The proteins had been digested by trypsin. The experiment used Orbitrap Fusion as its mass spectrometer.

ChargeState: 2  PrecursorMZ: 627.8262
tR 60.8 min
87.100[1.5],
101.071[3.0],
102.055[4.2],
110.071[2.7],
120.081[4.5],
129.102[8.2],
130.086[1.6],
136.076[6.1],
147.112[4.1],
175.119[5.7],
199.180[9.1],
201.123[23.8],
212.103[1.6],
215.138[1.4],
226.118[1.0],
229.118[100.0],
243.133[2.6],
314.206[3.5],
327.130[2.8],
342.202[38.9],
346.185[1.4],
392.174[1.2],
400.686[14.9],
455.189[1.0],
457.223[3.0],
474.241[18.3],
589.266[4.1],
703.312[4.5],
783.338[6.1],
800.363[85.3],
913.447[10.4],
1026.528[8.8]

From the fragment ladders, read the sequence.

The precursor ion at m/z 627.8262 carries charge 2+, so its neutral mass is 1253.638 Da.

Take water plus a proton (19.018) as the start and read the y series from the C-terminus:
y1 175.119: +156.101 = R
y3 346.185: +171.066 = a gap that could be G + N
y4 474.241: +128.056 = Q
y5 589.266: +115.025 = D
y6 703.312: +114.046 = N
y7 800.363: +97.051 = P
y8 913.447: +113.084 = L/I
y9 1026.528: +113.081 = L/I
Step from the last y ion to MH+: 228.12 = a gap that could be D + L/I, or E + V

b series, N-terminal residue first, counted from a proton (1.007):
b2 229.118: +228.111 = a gap that could be D + L/I, or E + V, or M + P
b3 342.202: +113.084 = L/I

So far the sequence reads [gap 228.111]LLPNDQ[gap 171.066]R, with masses in place of the unread parts. L stands for leucine or isoleucine, which have the same mass.

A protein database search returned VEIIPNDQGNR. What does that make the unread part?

VE accounts for the 228.111 gap (calc. 228.111).
GN accounts for the 171.066 gap (calc. 171.064).
Total: 1253.636 Da calculated, 1253.638 Da from the precursor.

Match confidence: very strong, 99%
Peak assignments:
ion	m/z
Imm-Q	101.071
Imm-E	102.055
y1	175.119
a2	201.123
int PN	212.103
int EI-28	215.138
b2	229.118
int EI	243.133
a3	314.206
int PND	327.130
b3	342.202
y3	346.185
y7-17^2	392.174
y7^2	400.686
int PNDQ	455.189
y8^2	457.223
y4	474.241
y5	589.266
y6	703.312
y7-17	783.338
y7	800.363
y8	913.447
y9	1026.528